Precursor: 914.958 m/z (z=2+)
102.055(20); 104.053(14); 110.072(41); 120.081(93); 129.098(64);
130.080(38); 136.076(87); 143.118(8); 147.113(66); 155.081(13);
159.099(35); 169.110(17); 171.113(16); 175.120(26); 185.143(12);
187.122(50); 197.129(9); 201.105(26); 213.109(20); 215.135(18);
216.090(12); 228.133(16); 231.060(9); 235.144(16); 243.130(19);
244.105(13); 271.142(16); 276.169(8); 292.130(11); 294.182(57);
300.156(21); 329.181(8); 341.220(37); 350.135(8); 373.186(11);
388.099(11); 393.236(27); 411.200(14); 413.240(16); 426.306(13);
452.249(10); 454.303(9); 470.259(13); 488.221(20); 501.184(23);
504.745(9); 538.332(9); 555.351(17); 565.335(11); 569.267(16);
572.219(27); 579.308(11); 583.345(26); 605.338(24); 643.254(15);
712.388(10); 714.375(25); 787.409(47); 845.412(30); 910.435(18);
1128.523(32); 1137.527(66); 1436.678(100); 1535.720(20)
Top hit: TRDDIIMYEIADVFK
Estimated confidence: high, 99%
Modifications: none; Formula: C82H129N19O26S; Matched intensity: 41%; Backbone bonds with an ion: 9 of 14; Observed mass: 1827.901 Da; Residues whose order the peaks leave open: T1-D3, D4-I6, A11-D12
Ion assignments: y1 +K (147.113), y2 +F (294.182), y5 +ADV (579.308), b3 +TRD (373.186), b6 +DII (714.375), b7 +M (845.412), b8++ +Y (504.745), b9 +E (1137.527), b9++ (569.267), b12 +IAD (1436.678), b13 +V (1535.720), y2-H2O (276.169), IAD internal (300.156), immonium E (102.055), immonium M (104.053), immonium F (120.081), immonium Y (136.076)

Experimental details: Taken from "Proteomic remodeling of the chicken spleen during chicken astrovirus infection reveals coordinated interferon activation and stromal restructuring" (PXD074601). The sample is from Gallus gallus. The sample: strain: specific-pathogen-free White Leghorn; material: spleen; time: 4 days post-infection. The digest was prepared with trypsin. The mass spectrometer used for acquisition was Q Exactive.